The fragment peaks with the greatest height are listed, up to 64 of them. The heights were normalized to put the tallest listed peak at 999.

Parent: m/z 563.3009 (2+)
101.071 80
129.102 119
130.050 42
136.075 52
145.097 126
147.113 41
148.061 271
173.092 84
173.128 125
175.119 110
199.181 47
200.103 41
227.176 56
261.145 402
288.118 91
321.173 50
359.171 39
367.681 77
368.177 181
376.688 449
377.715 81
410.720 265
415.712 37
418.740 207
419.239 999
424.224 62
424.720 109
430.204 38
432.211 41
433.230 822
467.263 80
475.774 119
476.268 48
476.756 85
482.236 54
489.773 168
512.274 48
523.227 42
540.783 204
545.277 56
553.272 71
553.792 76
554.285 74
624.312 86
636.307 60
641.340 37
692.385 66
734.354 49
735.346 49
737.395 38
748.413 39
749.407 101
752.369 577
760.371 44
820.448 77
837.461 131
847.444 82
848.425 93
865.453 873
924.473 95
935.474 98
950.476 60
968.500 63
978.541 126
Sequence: TKDHAAQILE
Assignment confidence: near certain
Share of listed intensity explained: 55%
Source protein: thioredoxin-dependent peroxiredoxin (Celly_2734, F0RAI8)
Location: 141-150
Residues the ladder does not order: T1-H4
Ions assigned:
865.453  b8
433.230  b8 2+
752.369  b7
376.688  b7 2+
261.145  y2
148.061  y1
368.177  b7-NH3 2+
489.773  b9 2+
837.461  a8
978.541  b9
424.720  b8-NH3 2+
848.425  b8-NH3
624.312  b6
847.444  b8-H2O
101.071  Q immonium
367.681  b7-H2O 2+
553.272  b5
424.224  b8-H2O 2+
227.176  internal IL
482.236  b4
734.354  b7-H2O
735.346  b7-NH3
199.181  internal IL-CO
130.050  y1-H2O
200.103  internal AQ

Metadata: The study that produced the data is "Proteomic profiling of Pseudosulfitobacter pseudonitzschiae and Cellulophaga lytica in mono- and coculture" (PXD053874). Organisms in this study: Cellulophaga lytica and Pseudosulfitobacter pseudonitzschiae. Recorded for this sample: material: cells from agar colonies; medium: RMAR agar (1.2% agar). Cleaved with trypsin. Peptides were fragmented with HCD and the spectra were recorded on Orbitrap Exploris 480.